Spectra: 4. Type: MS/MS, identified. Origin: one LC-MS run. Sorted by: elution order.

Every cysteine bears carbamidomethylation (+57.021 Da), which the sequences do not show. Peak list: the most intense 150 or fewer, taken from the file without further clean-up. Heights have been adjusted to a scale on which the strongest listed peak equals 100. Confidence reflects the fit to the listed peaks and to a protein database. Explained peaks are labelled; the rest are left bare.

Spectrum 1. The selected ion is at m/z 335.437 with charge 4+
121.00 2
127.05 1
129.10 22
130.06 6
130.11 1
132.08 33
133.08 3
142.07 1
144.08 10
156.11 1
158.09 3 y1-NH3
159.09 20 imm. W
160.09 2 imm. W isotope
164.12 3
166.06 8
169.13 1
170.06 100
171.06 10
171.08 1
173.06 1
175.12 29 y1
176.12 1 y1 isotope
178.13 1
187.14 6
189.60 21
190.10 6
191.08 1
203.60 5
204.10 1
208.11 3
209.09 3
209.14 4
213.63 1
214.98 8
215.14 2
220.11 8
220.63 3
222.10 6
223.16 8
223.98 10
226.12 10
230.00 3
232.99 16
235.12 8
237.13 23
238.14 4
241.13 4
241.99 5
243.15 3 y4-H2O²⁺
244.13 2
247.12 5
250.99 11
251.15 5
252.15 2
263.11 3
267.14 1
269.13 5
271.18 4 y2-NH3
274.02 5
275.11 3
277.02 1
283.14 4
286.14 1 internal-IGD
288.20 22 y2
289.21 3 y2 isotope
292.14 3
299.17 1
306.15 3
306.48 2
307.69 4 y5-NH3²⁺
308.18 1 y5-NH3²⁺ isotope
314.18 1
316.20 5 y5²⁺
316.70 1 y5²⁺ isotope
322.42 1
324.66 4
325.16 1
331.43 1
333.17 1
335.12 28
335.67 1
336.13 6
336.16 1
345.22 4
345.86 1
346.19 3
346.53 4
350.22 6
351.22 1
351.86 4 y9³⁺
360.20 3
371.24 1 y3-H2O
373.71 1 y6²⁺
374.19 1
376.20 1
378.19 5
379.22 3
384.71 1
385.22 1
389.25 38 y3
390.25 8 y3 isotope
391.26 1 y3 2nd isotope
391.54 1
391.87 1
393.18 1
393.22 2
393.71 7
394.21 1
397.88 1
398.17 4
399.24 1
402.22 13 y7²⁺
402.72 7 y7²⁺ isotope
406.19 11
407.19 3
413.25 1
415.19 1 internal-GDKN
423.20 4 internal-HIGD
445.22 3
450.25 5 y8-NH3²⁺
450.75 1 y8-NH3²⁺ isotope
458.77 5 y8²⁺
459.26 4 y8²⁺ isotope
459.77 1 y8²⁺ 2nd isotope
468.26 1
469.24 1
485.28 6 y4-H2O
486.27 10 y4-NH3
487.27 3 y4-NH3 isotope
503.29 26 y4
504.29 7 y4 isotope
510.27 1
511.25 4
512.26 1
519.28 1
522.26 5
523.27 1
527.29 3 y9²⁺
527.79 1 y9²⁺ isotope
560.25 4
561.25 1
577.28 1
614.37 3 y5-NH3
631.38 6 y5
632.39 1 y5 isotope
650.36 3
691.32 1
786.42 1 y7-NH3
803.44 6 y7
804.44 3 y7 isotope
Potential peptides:
- WVHIGDKNTIR: 99%

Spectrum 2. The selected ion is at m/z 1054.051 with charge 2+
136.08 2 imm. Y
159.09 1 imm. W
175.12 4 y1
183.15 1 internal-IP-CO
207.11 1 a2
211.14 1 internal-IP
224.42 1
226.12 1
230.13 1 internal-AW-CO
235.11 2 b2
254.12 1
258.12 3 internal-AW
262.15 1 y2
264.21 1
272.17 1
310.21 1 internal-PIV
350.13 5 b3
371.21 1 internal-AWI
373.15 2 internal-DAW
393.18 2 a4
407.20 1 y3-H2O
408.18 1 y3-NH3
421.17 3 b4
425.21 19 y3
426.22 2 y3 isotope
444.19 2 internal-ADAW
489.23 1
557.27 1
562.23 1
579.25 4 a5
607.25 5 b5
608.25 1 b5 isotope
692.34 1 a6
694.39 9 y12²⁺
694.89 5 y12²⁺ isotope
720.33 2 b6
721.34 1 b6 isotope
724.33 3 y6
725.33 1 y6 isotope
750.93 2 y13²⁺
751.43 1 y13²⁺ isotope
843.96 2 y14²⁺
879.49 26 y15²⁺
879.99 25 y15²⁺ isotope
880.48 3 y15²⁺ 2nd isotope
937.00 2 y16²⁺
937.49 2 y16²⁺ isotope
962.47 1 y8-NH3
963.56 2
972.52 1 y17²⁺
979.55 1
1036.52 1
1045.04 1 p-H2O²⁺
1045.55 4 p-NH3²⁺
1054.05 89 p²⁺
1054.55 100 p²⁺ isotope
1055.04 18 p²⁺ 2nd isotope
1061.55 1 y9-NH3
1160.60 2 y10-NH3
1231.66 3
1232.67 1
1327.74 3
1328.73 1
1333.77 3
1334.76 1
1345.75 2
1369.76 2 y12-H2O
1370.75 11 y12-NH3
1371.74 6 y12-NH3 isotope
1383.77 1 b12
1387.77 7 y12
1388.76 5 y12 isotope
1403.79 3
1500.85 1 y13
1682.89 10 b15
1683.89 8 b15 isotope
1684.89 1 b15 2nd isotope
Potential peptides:
- YADAWIPIVVVRPSDYSR: 99%

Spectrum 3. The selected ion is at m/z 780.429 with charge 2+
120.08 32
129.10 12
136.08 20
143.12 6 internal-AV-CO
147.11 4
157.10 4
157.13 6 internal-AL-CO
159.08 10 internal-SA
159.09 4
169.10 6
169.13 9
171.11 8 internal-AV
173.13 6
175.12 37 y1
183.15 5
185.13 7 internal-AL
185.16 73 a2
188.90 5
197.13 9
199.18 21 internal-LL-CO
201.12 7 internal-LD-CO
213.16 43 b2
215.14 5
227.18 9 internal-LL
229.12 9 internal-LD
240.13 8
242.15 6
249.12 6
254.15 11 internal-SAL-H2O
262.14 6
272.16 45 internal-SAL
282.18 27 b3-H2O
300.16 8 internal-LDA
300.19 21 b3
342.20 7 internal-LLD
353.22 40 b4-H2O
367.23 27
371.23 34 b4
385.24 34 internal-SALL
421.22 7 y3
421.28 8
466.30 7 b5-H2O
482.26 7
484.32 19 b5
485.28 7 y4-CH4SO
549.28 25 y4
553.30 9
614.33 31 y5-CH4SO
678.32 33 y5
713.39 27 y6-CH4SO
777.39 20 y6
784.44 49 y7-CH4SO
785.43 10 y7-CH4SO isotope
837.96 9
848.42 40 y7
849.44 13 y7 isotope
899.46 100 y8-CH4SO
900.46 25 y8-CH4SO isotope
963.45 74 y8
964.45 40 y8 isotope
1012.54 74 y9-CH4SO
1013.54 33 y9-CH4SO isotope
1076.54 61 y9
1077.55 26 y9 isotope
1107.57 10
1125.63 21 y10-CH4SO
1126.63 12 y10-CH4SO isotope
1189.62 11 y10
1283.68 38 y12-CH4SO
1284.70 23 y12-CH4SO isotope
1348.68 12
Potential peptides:
- LVSALLDAVEQVM[+15.9949]R: 99%

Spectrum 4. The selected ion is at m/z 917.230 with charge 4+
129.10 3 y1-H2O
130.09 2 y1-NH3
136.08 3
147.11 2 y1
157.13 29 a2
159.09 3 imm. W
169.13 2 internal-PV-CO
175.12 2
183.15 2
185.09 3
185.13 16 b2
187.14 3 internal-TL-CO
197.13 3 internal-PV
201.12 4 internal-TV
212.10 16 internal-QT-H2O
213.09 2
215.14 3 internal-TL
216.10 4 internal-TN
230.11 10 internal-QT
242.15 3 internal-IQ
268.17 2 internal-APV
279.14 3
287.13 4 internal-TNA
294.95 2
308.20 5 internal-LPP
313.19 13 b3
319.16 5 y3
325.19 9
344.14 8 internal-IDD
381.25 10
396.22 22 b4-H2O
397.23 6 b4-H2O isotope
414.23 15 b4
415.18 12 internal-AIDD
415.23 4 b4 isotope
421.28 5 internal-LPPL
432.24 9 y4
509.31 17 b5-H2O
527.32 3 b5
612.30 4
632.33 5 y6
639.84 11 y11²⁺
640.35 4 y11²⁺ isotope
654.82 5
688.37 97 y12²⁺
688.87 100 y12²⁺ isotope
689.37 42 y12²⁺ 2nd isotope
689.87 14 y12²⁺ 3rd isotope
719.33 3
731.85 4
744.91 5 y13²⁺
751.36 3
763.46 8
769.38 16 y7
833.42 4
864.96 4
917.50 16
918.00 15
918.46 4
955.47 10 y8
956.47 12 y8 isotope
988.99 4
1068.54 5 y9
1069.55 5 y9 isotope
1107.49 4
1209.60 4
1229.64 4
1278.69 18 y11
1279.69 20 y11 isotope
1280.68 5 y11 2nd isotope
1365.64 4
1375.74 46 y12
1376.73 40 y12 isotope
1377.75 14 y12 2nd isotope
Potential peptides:
- AIQTLTNAPVNHVGM[+15.9949]TVAIDDLPPLIWHAELGDK: 90%

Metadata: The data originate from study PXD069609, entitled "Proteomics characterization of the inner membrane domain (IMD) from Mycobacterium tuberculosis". The sample was obtained from Mycobacterium tuberculosis TBR27. Sample details: material: inner membrane domain fraction; medium: Middlebrook 7H9 with OADC. The enzyme used for digestion was trypsin. Instrument: Q Exactive.